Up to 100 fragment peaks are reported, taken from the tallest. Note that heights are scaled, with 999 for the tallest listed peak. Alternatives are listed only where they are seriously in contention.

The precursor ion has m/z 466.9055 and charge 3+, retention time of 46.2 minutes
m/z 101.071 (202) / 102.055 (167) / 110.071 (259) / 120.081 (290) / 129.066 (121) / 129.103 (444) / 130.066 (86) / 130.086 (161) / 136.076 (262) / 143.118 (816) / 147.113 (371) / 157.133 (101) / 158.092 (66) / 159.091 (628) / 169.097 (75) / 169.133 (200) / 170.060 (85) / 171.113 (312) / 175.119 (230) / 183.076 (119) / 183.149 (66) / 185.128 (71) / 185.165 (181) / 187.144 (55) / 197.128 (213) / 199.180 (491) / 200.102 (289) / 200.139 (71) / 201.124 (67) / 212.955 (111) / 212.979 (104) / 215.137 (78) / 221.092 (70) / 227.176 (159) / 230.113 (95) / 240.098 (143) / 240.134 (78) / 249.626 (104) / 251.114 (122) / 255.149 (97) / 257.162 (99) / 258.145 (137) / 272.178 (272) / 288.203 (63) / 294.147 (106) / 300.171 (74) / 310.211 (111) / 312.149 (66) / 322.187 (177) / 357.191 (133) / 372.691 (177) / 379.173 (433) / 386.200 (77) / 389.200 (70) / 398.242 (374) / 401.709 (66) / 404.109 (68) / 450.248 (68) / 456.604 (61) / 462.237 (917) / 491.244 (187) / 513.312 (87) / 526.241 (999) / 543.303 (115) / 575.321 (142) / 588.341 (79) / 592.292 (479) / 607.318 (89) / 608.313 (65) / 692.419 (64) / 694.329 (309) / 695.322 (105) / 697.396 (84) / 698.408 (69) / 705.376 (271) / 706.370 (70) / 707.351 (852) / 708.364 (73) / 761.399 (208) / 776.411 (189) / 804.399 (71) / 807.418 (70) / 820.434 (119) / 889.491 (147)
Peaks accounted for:
101.071 → Imm-Q
102.055 → Imm-E
110.071 → Imm-H
120.081 → Imm-F
129.103 → y1-H2O+
130.086 → y1-NH3+
147.113 → y1+
251.114 → b2+
257.162 → y2-H2O+
258.145 → y2-NH3+
312.149 → b5++
379.173 → b3+
386.200 → y3-H2O+
491.244 → y4+
526.241 → b4+
592.292 → y5+
694.329 → b6+
705.376 → y6+
776.411 → y7+
807.418 → b7+
Call: (+42.01)-AHQFPALTSEQK (99%)
Error: +0.5 ppm | Bonds covered: 8 of 11 | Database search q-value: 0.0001 | Protein: Fructose-bisphosphate aldolase B (ALDOB, Q3T0S5) | Protein positions: 2-13 | Organism: Bos taurus | Stretches of unproven order: A1-H2, S9-Q11

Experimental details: The origin of the sample is Bos taurus. The study asks why Holstein dairy cows with high milk urea concentrations have lower renal clearance of urea, uric acid and creatinine. It compares renal clearance and the kidney cortex and medulla proteome of 9 high-milk-urea cows with 9 low-milk-urea cows kept on the same diet. Experimental condition: strain: German Holstein; material: kidney cortex and medulla; medium: total mixed ration, 15% crude protein. The proteins underwent trypsin digestion. MS/MS acquired on Q Exactive HF.